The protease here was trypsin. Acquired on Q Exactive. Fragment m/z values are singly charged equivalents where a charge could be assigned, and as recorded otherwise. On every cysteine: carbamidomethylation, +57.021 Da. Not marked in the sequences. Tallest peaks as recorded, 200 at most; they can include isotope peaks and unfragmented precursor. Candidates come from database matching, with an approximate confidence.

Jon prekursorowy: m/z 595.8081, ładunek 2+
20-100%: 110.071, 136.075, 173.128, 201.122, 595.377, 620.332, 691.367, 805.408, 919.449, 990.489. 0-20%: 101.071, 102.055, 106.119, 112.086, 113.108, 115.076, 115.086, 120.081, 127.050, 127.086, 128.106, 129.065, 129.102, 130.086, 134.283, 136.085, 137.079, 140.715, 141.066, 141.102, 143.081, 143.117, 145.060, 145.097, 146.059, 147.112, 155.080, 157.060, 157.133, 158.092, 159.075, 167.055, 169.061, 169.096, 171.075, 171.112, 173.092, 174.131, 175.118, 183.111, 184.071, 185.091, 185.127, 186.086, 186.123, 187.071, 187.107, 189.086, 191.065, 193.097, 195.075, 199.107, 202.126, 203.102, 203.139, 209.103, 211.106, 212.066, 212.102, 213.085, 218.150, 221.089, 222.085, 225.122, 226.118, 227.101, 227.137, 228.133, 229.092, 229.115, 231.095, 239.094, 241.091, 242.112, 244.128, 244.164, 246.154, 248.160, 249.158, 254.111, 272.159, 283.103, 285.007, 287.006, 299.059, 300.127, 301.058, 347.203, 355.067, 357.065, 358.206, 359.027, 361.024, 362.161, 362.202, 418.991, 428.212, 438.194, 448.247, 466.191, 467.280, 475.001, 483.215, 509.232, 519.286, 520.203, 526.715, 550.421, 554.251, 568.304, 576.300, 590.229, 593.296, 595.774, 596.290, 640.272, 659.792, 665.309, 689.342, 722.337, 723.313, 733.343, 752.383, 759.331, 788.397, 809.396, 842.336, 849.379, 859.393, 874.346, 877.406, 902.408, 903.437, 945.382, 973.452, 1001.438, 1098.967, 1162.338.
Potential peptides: {"SLANNATATTAR": "high"}
Chemical formula: C47H83N17O19
Calculated mass: 1189.6051 Da
Error: -2.9 ppm
Intensity explained: 48%
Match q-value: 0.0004
Neutral mass: 1189.602 Da
Order not shown by the fragments: S1-L2
Assignments: imm(R-NH3) 112.09; internal-AT-CO 145.10; internal-AT-H2O 155.08; internal-LA-CO 157.13; y1-NH3 158.09; internal-AT 173.09; a2 173.13; a2 13C 174.13; y1 175.12; b2-H2O 183.11; internal-TT-H2O 185.09; internal-LA 185.13; internal-AN 186.09; b2 201.12; b2 13C 202.13; internal-TT 203.10; internal-ATA-H2O 226.12; internal-NN 229.09; internal-ATA 244.13; a3 244.16; y2 246.15; b3 272.16; internal-ANN 300.13; y3 347.20; y4 448.25; b5-NH3 483.22; y5 519.29; b6-NH3 554.25; y6 620.33; y7 691.37; y8 805.41; y9 919.45; y10-NH3 973.45; y10 990.49